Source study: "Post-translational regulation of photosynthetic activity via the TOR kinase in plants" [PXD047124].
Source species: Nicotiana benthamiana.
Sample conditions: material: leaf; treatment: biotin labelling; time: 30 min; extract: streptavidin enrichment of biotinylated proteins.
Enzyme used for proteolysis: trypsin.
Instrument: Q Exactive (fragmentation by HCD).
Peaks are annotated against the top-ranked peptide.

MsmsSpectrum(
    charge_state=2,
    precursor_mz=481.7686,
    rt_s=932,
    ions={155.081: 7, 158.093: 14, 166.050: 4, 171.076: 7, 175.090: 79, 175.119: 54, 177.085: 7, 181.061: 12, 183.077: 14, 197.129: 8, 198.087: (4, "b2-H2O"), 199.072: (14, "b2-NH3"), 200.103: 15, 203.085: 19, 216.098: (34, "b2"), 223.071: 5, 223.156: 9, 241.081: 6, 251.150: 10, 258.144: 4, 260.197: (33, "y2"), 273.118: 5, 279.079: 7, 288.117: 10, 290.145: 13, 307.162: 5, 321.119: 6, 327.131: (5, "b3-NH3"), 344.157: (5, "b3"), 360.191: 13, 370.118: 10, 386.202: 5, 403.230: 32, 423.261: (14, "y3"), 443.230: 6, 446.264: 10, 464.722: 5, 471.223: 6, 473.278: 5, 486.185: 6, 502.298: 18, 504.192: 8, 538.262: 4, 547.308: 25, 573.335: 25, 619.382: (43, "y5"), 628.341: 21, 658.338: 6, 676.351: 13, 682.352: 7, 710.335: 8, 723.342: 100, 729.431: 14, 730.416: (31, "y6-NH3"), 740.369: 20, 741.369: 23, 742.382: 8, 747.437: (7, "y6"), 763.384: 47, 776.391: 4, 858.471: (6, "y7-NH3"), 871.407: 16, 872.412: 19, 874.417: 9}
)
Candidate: SQQPVYLK, probability 95%
Mods: none | Chemical formula: C44H71N11O13 | Calculated monoisotopic mass: 961.5233 Da | Bonds covered: 4 of 7 | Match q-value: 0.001 | Stretches of unproven order: S1-Q2, P4-V5, L7-K8